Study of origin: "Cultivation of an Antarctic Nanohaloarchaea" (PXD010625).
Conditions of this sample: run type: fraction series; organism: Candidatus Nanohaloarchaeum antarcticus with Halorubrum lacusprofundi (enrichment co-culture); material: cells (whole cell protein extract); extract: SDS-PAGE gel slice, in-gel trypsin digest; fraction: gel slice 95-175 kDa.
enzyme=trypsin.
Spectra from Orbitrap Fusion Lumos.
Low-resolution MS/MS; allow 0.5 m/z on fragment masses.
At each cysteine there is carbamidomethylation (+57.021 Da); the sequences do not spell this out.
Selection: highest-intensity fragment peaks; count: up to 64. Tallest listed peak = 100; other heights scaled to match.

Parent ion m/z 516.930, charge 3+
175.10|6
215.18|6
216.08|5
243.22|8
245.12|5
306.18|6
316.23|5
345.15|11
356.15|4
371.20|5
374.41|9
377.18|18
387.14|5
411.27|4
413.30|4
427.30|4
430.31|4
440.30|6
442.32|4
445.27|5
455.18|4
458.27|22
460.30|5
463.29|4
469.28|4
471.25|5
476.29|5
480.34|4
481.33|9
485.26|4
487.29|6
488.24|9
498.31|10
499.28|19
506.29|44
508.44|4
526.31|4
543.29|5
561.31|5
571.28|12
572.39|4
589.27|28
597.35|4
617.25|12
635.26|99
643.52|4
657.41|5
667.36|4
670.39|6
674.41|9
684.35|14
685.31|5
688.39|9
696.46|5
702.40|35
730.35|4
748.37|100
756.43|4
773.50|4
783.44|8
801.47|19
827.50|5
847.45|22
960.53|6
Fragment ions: y1+ at 175.10, y2+ at 306.18, y3+ at 377.18, y4+ at 506.29, y5+ at 635.26, y6+ at 748.37, y7+ at 847.45, y8+ at 960.53, y11++ at 667.36, b3+ at 345.15, b4+ at 458.27, b5+ at 589.27, b6+ at 702.40, b7+ at 801.47, y4-H2O+ at 488.24, y5-H2O+ at 617.25, y6-H2O+ at 730.35, b4-H2O+ at 440.30, b5-H2O+ at 571.28, b6-H2O+ at 684.35, b7-H2O+ at 783.44, a6+ at 674.41, b5-H2O+ 13C at 572.39
Shortlist:
1. SQEIMLVLEEAMR (99%)
Formula: C65H113N17O22S2; Calculated monoisotopic mass: 1547.7688 Da; Share of listed intensity explained: 69%; Cleavages seen: 11 of 12; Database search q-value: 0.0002; Observed mass: 1547.768 Da